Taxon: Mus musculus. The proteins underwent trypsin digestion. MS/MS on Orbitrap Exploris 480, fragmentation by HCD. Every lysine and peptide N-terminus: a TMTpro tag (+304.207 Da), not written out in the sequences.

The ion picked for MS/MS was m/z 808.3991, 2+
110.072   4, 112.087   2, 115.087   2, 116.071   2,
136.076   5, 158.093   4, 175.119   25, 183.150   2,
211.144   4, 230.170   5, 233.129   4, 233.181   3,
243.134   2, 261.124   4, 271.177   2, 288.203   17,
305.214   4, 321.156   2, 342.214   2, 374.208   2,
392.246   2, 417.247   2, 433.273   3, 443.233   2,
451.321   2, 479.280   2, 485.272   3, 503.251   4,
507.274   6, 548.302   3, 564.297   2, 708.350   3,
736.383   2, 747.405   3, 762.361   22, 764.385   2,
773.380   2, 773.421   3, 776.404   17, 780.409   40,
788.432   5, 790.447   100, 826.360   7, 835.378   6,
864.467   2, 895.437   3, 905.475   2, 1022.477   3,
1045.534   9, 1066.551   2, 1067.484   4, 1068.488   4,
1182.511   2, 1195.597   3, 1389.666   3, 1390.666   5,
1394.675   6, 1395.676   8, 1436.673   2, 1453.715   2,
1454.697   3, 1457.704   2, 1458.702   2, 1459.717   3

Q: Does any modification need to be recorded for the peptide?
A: Yes, oxidation on M4.

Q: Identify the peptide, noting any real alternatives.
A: SDGM[Oxidation]DPYIELR
How sure: highly likely

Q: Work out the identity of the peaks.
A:
| m/z | ion |
|---|---|
| 112.09 | imm R-NH3 |
| 136.08 | imm Y |
| 158.09 | y1-NH3 |
| 175.12 | y1 |
| 233.13 | internal PY-CO |
| 243.13 | internal IE |
| 261.12 | internal PY |
| 271.18 | y2-NH3 |
| 288.20 | y2 |
| 305.21 | tag ion |
| 374.21 | internal PYI |
| 392.25 | b1 |
| 417.25 | y3 |
| 479.28 | a2 |
| 503.25 | internal PYIE |
| 507.27 | b2 |
| 564.30 | b3 |
| 762.36 | b5-CH4SO |
| 773.42 | y6-NH3 |
| 776.40 | prec-CH4SO 2+ |
| 790.45 | y6 |
| 826.36 | b5 |
| 905.48 | y7 |
| 1022.48 | b7-CH4SO |
| 1045.53 | y9-CH4SO |

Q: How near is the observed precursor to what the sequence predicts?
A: Referenced to the computed m/z of 808.4015, the error is -2.9 ppm.

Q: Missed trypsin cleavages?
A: Zero.

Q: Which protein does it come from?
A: Chemokine subfamily B Cys-X-Cys (Ppbp, Q9EQI5), residues 41 to 51.